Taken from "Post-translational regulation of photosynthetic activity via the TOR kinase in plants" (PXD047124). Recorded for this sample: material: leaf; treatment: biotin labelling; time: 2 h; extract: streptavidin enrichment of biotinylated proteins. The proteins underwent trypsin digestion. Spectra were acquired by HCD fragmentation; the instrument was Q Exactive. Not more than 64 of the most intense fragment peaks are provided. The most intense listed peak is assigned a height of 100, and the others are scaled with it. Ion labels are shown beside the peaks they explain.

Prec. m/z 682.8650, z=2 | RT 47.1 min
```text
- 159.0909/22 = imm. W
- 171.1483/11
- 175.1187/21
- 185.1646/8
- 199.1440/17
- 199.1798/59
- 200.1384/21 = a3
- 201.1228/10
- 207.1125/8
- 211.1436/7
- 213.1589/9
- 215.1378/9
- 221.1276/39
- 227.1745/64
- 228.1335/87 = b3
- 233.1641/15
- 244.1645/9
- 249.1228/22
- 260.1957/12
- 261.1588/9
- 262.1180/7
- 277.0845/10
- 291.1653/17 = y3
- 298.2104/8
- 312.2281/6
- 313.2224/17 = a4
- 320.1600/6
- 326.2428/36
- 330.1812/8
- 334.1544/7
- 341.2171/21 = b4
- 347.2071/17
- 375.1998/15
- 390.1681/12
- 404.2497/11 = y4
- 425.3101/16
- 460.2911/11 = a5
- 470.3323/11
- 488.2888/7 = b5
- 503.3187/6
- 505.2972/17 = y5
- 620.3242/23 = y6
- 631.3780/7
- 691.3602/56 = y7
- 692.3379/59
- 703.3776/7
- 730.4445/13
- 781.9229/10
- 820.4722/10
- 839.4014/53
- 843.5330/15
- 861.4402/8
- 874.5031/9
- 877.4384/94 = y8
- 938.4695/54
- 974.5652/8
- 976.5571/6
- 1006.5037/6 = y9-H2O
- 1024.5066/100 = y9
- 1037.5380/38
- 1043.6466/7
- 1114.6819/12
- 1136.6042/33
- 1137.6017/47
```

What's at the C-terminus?
Lysine, K.

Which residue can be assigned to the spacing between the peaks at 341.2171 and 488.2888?
The gap comes to 147.0717. The residue that fits is phenylalanine (F), residue mass 147.0684.

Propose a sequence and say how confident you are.
GGIIFWADTLGSK (confidence 99%)
Looks chimeric with: LIVVVFPSFGER, 2+, precursor 681.89. Ions: 175.12 -> y1 | 227.17 -> b2 | 326.24 -> b3 | 425.31 -> b4 | 692.34 -> y6 | 839.40 -> y7 | 938.47 -> y8 | 1037.54 -> y9 | 1136.60 -> y10